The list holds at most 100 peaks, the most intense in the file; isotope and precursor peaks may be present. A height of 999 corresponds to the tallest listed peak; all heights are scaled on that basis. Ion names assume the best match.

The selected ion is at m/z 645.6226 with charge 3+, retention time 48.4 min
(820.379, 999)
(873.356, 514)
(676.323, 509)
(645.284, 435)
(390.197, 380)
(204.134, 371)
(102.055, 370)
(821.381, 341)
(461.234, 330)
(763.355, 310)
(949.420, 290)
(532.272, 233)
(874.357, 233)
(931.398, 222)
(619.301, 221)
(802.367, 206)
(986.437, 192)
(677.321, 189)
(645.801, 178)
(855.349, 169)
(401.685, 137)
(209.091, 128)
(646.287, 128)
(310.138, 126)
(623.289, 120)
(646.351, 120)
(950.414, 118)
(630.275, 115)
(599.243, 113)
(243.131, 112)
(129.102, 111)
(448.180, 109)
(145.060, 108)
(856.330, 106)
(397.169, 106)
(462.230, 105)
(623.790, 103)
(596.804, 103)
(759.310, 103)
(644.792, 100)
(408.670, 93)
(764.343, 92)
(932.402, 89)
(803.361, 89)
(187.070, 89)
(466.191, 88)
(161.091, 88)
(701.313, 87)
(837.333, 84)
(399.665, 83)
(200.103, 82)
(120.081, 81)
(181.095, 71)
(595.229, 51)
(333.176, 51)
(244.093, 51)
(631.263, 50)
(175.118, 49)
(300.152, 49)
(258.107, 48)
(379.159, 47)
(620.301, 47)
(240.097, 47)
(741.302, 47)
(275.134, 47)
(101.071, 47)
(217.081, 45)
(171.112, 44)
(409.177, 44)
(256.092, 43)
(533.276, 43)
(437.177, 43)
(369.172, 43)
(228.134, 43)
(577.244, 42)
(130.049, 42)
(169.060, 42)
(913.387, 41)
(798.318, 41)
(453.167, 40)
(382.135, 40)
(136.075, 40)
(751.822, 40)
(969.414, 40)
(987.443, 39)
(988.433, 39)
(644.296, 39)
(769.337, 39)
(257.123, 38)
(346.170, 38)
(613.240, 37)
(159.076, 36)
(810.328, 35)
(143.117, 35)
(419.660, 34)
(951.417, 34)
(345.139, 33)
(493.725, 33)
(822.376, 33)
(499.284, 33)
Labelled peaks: y10 at 820.379, b9 at 873.356, y8 at 676.323, y4 at 390.197, y2 at 204.134, a1 at 102.055, y10 M+1 at 821.381, y5 at 461.234, y9 at 763.355, y11 at 949.420, y6 at 532.272, b9 M+1 at 874.357, y7 at 619.301, y10-H2O at 802.367, b10 at 986.437, y8 M+1 at 677.321, b9-H2O at 855.349, y10-H2O^2 at 401.685, b2-H2O at 209.091, b3-H2O at 310.138, PTSSEQ internal at 630.275, LE internal at 243.131, y1-H2O at 129.102, GS internal at 145.060, b9-NH3 at 856.330, b4-H2O at 397.169, b7 at 759.310, EG internal at 187.070, AAG internal at 200.103, y3 at 333.176, GEG internal at 244.093, a3 at 300.152, EQ internal at 258.107, y7 M+1 at 620.301, EQ-H2O internal at 240.097, b7-H2O at 741.302, imm. Q at 101.071, SE internal at 217.081, GL internal at 171.112, y6 M+1 at 533.276, GGL internal at 228.134, EG-H2O internal at 169.060, b8-H2O at 798.318, b10-NH3 at 969.414, b10 M+1 at 987.443, b6-H2O at 613.240, SA internal at 159.076, GL-CO internal at 143.117, SEQ internal at 345.139
Match: EPTSSEQGGLEGSGSAAGEGK [0.99]
Modified residues: none
Chemical formula: C76H123N23O36
Calculated mass: 1933.8501 Da
Precursor error: -2.1 ppm
Explained intensity: 67%
Taxon: Homo sapiens
Observed mass: 1933.846 Da
Stretches of unproven order: E1-Q7, G20-K21

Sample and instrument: Sample source (organism): Homo sapiens. Sample conditions: material: colorectal tissue, microdissected cells (FFPE); clinical group: cancer. The protease here was trypsin. Fragmentation method: HCD.